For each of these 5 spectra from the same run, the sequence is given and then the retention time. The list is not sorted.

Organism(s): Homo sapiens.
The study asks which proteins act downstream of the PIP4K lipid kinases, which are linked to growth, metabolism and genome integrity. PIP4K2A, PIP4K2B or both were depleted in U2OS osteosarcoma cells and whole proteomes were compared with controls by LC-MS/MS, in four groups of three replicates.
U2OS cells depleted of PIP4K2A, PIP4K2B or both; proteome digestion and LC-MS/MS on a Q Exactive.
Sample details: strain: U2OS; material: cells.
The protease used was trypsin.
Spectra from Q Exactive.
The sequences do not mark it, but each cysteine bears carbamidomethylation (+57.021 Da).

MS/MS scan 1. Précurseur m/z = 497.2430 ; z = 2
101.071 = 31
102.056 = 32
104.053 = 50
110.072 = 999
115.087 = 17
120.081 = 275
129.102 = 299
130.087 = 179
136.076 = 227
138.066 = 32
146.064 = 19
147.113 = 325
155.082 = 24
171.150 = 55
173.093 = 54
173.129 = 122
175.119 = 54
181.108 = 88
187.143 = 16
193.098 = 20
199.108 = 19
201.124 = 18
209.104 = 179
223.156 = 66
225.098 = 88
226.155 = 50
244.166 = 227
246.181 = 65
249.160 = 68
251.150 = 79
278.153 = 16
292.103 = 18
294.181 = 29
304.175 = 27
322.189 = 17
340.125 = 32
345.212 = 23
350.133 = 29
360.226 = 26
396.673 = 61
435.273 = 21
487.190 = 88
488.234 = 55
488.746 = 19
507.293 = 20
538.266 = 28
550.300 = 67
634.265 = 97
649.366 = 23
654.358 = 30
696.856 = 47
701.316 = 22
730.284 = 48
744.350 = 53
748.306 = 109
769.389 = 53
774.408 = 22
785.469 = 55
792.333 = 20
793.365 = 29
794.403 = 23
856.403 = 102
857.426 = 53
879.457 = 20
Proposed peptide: HSDFFNVK
Conf.: 99%
Peak identities: {"110.072": "immonium H", "120.081": "immonium F", "129.102": "y1-18", "130.087": "y1-17", "147.113": "y1", "225.098": "b2", "246.181": "y2", "340.125": "b3", "350.133": "int(SDF)", "360.226": "y3", "487.190": "b4", "488.234": "precursor-18^2", "507.293": "y4", "634.265": "b5", "654.358": "y5", "748.306": "b6", "769.389": "y6"}
Recorded at 19.9 min

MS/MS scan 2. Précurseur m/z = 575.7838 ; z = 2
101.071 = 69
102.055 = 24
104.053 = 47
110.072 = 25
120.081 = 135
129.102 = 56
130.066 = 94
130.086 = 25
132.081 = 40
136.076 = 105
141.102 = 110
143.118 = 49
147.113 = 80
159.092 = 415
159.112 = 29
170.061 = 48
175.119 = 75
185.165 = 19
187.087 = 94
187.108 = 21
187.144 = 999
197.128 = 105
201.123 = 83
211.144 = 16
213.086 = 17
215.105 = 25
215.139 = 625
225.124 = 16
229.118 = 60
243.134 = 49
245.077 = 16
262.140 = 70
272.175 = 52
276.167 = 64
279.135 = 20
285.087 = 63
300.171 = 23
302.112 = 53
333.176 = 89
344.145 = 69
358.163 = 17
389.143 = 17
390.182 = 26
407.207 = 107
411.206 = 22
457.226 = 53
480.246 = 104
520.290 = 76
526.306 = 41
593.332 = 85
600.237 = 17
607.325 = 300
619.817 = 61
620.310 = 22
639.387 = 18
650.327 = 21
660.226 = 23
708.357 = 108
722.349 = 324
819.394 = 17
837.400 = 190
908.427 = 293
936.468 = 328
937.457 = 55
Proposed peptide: ELWDSIMTR
Conf.: 99%
Peak identities: {"102.055": "a1", "104.053": "immonium M", "159.092": "immonium W", "175.119": "y1", "215.139": "a2", "225.124": "b2-18", "243.134": "b2", "276.167": "y2", "389.143": "int(WDS)", "390.182": "y3-17", "407.207": "y3", "411.206": "b3-18", "520.290": "y4", "607.325": "y5", "722.349": "y6", "908.427": "y7"}
Looks chimeric with: TLVEDLFADK (2+, m/z 575.80): y1 147.113, y2 262.140, y3 333.176, y4 480.246, y5 593.332, y6 708.357, y7 837.400, y8 936.468
Recorded at 113.0 min

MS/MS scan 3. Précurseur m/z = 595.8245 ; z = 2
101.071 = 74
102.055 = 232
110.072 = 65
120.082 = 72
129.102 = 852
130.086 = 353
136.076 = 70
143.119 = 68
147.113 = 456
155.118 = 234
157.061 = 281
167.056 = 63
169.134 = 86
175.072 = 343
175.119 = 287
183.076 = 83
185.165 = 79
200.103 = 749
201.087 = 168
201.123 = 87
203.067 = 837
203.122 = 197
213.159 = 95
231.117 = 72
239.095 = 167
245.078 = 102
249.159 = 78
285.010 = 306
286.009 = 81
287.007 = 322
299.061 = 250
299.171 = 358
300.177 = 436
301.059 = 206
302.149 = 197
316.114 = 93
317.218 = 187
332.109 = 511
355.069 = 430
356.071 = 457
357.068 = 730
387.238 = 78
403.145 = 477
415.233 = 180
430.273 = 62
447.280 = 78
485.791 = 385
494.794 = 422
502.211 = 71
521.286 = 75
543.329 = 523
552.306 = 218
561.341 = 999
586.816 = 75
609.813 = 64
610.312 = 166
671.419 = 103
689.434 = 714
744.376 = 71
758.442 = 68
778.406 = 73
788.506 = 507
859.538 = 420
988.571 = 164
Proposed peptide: SDEAVKPFGLK
Conf.: 99%
Peak identities: {"102.055": "immonium E", "120.082": "immonium F", "129.102": "y1-18", "130.086": "y1-17", "147.113": "y1", "175.072": "a2", "183.076": "int(EA-18)", "201.087": "int(EA)", "203.067": "b2", "245.078": "int(DE)", "302.149": "int(PFG)", "316.114": "int(DEA)", "317.218": "y3", "332.109": "b3", "403.145": "b4", "415.233": "int(PFGL)", "430.273": "y8^2", "485.791": "y9-18^2", "494.794": "y9^2", "502.211": "b5", "552.306": "y10^2", "561.341": "y5", "586.816": "precursor-18^2", "689.434": "y6", "788.506": "y7", "859.538": "y8", "988.571": "y9"}
Recorded at 26.4 min

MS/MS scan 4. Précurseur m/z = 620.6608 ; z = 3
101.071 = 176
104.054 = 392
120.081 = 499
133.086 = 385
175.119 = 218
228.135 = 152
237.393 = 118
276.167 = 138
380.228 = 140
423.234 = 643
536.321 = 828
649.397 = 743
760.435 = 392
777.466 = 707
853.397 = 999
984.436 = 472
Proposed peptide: SAEHTLVDMVQLLFTR
Conf.: 99%
Peak identities: {"101.071": "immonium Q", "104.054": "immonium M", "120.081": "immonium F", "175.119": "y1", "228.135": "int(VQ)", "276.167": "y2", "380.228": "y6-18^2", "423.234": "y3", "536.321": "y4", "649.397": "y5", "760.435": "y6-17", "777.466": "y6", "853.397": "b8", "984.436": "b9"}
Recorded at 156.2 min

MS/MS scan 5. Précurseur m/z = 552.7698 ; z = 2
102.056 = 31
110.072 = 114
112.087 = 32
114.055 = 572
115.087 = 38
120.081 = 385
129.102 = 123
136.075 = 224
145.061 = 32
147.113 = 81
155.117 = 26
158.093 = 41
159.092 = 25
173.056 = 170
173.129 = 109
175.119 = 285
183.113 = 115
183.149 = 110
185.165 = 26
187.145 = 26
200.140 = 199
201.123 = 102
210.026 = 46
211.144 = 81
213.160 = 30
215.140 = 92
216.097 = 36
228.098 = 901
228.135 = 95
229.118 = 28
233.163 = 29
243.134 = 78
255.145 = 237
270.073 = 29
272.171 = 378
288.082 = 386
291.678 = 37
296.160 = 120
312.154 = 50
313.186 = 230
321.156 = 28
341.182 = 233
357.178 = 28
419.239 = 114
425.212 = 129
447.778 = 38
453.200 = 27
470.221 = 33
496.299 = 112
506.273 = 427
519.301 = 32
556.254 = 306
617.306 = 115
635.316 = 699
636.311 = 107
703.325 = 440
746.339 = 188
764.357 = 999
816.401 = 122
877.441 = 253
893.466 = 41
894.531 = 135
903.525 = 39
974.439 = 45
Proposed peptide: (ac)-ANLEESFPR
Conf.: 99%
Peak identities: {"102.056": "immonium E", "112.087": "immonium R-17", "114.055": "b1", "120.081": "immonium F", "158.093": "y1-17", "175.119": "y1", "200.140": "int(NL-28)", "215.140": "int(LE-28)", "228.098": "b2", "228.135": "int(NL)", "243.134": "int(LE)", "255.145": "y2-17", "272.171": "y2", "313.186": "a3", "341.182": "b3", "357.178": "int(NLE)", "419.239": "y3", "453.200": "b4-17", "470.221": "b4", "506.273": "y4", "617.306": "y5-18", "635.316": "y5", "746.339": "y6-18", "764.357": "y6", "877.441": "y7"}
Recorded at 88.6 min